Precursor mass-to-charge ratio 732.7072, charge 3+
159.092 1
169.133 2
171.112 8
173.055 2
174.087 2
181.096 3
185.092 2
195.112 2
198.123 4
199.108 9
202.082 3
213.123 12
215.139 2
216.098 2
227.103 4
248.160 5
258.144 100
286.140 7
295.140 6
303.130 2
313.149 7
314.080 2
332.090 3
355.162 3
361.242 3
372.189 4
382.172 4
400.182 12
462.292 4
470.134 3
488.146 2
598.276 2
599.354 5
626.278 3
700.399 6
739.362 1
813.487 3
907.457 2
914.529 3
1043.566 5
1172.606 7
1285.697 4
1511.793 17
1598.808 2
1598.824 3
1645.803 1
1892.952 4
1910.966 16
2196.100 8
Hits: {"[+57.0215]-DIPTNSPELEETLTHTITK": "moderate, 80%", "D[+57.0215]IPTNSPELEETLTHTITK": "very low, 10%"}
The fragments leave the site open.
Annotated peaks for the leading candidate:
  258.144 a2
  1511.793 y13
  1910.966 y17
  400.182 internal-PTNS
  199.108 internal-PT
  171.112 internal-PT-CO
  2196.100 precursor
  286.140 b2
  313.149 internal-PTN
  1172.606 y10
  700.399 y6
  295.140 internal-PTN-H2O
  1043.566 y9
  248.160 y2
  599.354 y5
  227.103 internal-PE
  1285.697 y11
  462.292 y4
  1892.952 y17-H2O
  914.529 y8
  626.278 internal-PTNSPE
  181.096 internal-PT-H2O
  813.487 y7
  1598.824 y14
  202.082 internal-NS
  361.242 y3
  303.130 internal-TNS
  216.098 internal-TN
  907.457 y16 2+
  173.055 b1
  174.087 internal-NS-CO
  215.139 internal-TL
  598.276 b5
  185.092 internal-SP

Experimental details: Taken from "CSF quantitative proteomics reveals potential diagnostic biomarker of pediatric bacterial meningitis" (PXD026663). Sampled organism(s): Homo sapiens. Label-free proteomics of cerebrospinal fluid from children with bacterial meningitis, viral meningitis and non-infected hospital controls. The aim is to find proteins that distinguish bacterial meningitis from the other groups as diagnostic biomarkers. Sample details: material: cerebrospinal fluid. Enzymatic digestion was performed using trypsin. The spectra were recorded on Q Exactive. The peak lists were processed by MaxQuant, which moves fragments of known charge to their 1+ m/z.